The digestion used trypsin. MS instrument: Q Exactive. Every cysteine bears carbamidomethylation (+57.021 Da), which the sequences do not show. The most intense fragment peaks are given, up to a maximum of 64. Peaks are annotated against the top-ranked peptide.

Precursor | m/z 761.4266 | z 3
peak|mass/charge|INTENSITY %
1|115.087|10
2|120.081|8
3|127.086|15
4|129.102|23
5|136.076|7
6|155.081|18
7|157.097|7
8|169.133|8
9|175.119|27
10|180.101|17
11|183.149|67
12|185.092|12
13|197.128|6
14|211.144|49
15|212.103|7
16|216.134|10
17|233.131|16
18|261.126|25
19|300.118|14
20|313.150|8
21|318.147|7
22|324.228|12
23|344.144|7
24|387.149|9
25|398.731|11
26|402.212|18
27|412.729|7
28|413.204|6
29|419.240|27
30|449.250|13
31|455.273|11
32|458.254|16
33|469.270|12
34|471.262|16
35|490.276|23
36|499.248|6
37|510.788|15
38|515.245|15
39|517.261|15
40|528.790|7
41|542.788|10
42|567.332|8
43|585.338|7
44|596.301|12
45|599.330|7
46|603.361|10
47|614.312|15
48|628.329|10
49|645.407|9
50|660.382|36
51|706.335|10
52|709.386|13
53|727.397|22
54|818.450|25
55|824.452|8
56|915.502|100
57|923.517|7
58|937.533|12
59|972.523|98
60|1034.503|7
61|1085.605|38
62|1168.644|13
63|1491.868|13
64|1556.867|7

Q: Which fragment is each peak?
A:
175.119: y1
419.240: y3
490.276: y4
603.361: y5
660.382: y6
818.450: y8
915.502: y9
458.254: y9^2
972.523: y10
1085.605: y11
211.144: b2
413.204: b4
628.329: b6
727.397: b7
824.452: b8
412.729: b8^2
937.533: b9
469.270: b9^2
599.330: b11^2
402.212: y3-NH3
449.250: y9-H2O^2
1168.644: y12-CH4SO
1491.868: y15-CH4SO
709.386: b7-H2O
923.517: b19-H2O^2
183.149: a2
127.086: int GP-CO
155.081: int GP
157.097: int PS-CO
169.133: int VP-CO
185.092: int PS
197.128: int VP
212.103: int GPG
216.134: int SK
233.131: int IM[+15.9949]-CO
261.126: int IM[+15.9949]
300.118: int PSD
313.150: int GPGT
318.147: int M[+15.9949]IG
324.228: int PII
387.149: int PSDS
471.262: int PIIM[+15.9949]
515.245: int PSDSK
614.312: int PSDSKV
120.081: imm. F

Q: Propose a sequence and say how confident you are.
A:
- LPSDSKVPIIM[+15.9949]IGPGTGLAPFR: 99%

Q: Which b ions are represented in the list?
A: b2, b4, b6, b7, b8, b9 and b11.

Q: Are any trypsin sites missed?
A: missed=1; after K6.

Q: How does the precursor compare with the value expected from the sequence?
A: The calculated value is m/z 761.4241, and the resulting error is +3.3 ppm.